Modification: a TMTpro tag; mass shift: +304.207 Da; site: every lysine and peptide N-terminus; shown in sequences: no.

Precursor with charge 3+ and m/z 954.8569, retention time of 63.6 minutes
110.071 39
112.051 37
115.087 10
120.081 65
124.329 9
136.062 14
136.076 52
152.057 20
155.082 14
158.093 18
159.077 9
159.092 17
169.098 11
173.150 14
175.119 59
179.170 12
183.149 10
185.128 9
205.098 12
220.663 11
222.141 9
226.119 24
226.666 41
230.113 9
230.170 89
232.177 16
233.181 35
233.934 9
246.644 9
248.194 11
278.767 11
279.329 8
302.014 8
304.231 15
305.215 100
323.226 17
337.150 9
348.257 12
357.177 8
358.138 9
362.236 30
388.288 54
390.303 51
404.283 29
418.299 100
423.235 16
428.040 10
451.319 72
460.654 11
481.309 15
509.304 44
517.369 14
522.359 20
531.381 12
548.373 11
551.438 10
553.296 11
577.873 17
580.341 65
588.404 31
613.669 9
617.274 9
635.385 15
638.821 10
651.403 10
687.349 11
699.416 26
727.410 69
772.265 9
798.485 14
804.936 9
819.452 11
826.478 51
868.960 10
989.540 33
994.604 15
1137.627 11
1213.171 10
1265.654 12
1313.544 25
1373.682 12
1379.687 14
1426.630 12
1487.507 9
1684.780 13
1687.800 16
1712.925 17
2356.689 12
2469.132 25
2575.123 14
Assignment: GFAFVYFENVDDAKEAK
Probability: 0.99
Not ruled out: -
Molecular formula: C115[13C]21H203N23[15N]6O37; Calculated mass: 2861.5421 Da; Precursor error: +2.4 ppm; Intensity explained: 36%; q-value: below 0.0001; From protein: Transformer-2 protein homolog beta (TRA2B, P62995); Protein positions: 160-176; Taxon: Homo sapiens; Measured neutral mass: 2861.549 Da; Stretches of unproven order: F7-E8, V10-D11, A13-K14
Fragment matches: 451.319 is y1, 522.359 is y2, 651.403 is y3, 577.873 is y5²⁺, 635.385 is y6²⁺, 362.236 is b1, 509.304 is b2, 580.341 is b3, 727.410 is b4, 826.478 is b5, 989.540 is b6, 1265.654 is b8, 1379.687 is b9, 481.309 is a2, 699.416 is a4, 798.485 is a5, 120.081 is imm F, 136.076 is imm Y, 305.215 is tag ion

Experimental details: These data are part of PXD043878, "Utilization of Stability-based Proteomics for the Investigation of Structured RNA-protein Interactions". Material from Homo sapiens was analysed. Conditions of this sample: strain: LNCaP; material: nuclear lysate. Digestion protease: trypsin. Recorded with HCD fragmentation (instrument: Orbitrap Exploris 480).